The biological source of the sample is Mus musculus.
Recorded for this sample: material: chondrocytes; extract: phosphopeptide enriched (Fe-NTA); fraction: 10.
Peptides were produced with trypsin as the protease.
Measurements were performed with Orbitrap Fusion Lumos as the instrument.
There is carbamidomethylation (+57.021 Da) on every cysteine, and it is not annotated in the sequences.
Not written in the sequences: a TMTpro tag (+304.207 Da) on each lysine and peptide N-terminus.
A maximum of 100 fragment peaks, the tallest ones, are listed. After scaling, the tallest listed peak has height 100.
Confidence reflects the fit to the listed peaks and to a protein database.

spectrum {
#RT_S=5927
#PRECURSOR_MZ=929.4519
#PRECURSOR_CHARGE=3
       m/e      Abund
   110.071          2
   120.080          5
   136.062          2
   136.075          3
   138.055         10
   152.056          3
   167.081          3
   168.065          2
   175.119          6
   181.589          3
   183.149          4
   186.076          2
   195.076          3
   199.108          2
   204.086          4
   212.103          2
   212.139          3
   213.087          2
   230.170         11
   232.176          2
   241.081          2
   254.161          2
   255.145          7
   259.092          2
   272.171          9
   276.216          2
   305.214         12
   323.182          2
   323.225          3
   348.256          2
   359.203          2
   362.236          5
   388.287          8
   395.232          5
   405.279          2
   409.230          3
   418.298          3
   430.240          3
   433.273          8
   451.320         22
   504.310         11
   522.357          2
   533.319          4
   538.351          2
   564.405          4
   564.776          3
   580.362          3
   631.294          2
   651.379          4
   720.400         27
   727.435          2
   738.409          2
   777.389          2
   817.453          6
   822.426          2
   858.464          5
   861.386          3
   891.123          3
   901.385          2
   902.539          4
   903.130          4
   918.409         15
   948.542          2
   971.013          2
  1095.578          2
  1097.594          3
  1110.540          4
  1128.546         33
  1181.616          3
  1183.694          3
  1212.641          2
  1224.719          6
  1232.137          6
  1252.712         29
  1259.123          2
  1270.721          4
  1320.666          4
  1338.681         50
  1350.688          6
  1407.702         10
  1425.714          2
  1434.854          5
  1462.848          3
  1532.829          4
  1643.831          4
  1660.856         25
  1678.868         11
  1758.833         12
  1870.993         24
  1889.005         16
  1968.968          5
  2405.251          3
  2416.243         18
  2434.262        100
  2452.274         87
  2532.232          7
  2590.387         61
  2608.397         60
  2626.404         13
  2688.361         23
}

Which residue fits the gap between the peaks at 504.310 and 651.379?
Gap 147.069: phenylalanine (F), residue mass 147.068.

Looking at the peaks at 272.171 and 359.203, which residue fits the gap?
The gap is 87.032, which matches serine (S), residue mass 87.032.

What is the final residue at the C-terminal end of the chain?
Arginine, written R.

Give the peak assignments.
F immonium at 120.08; y(1) at 175.12; y(2)-H2O at 254.16; y(2)-NH3 at 255.15; y(2) at 272.17; cleaved tag at 305.21; y(3) at 359.20; b(1) at 362.24; a(2) at 405.28; y(4) at 430.24; b(2) at 433.27; b(3) at 504.31; y(11)++ at 564.78; int. PIPRS(ph) at 631.29; b(4) at 651.38; b(5)-H3PO4 at 720.40; b(6)-H3PO4 at 817.45; y(8) at 861.39; y(9)-NH3 at 901.39; y(9) at 918.41; y(11)-H2O at 1110.54; y(11) at 1128.55; b(9)-H3PO4 at 1183.69; y(13)-H2O at 1320.67; y(13) at 1338.68; b(10)-H3PO4 at 1350.69; y(14)-H3PO4 at 1407.70; y(16)-H3PO4 at 1660.86; y(16) at 1758.83; y(18)-H3PO4 at 1870.99; y(18) at 1968.97

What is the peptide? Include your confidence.
GAAFS(ph)PIPRS(ph)PLPIGPSSCASPR - 99%

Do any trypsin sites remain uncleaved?
1 missed, following R9.

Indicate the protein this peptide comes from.
Isoform 2 of Synaptopodin (Synpo, Q8CC35-2), residues 815 to 837; the same sequence is also encoded elsewhere (other genes: 2).

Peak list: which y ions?
y1, y2, y3, y4, y8, y9, y11, y13, y16 and y18.

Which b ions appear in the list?
b1, b2, b3 and b4.